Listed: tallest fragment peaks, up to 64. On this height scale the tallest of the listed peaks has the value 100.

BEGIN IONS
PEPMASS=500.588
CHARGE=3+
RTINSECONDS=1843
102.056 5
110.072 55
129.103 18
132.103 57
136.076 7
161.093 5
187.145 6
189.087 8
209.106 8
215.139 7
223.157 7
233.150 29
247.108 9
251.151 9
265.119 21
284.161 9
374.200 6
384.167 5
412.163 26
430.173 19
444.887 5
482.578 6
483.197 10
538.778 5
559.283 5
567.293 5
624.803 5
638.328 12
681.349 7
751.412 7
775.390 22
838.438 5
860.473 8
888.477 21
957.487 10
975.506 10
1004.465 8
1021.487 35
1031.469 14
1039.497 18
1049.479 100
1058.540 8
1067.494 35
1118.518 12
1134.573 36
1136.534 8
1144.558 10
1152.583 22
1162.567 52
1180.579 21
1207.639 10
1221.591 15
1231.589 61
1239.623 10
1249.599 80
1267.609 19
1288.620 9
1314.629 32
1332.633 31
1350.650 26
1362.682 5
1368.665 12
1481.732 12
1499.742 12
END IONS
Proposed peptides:
1) EYHAKATEHLSTL (confidence 99%)
Modified residues: none | Calculated mass: 1498.7416 Da | Share of listed intensity explained: 58% | Bond coverage: 6 of 12 | Organism: Homo sapiens | Stretches of unproven order: E1-Y2, A4-H9
Fragment matches:
| m/z | ion |
|---|---|
| 132.103 | y1 |
| 233.150 | y2 |
| 1207.639 | y11 |
| 430.173 | b3 |
| 1067.494 | b9 |
| 1180.579 | b10 |
| 1267.609 | b11 |
| 1368.665 | b12 |
| 215.139 | y2-H2O |
| 412.163 | b3-H2O |
| 483.197 | b4-H2O |
| 1049.479 | b9-H2O |
| 1162.567 | b10-H2O |
| 1249.599 | b11-H2O |
| 1350.650 | b12-H2O |
| 102.056 | a1 |
| 265.119 | a2 |
| 1039.497 | a9 |
| 1152.583 | a10 |
| 1239.623 | a11 |
| 161.093 | int ST-CO |
| 189.087 | int ST |
| 209.106 | int HA |
| 223.157 | int HL-CO |
| 251.151 | int HL |
| 110.072 | imm(H) |
| 136.076 | imm(Y) |

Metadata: The biological material was derived from Homo sapiens. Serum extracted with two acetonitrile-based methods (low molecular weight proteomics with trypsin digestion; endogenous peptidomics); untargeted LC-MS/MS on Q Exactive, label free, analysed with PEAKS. Keep in mind that nobody digested this sample with a protease before measuring it. Measurements were performed with Q Exactive as the instrument.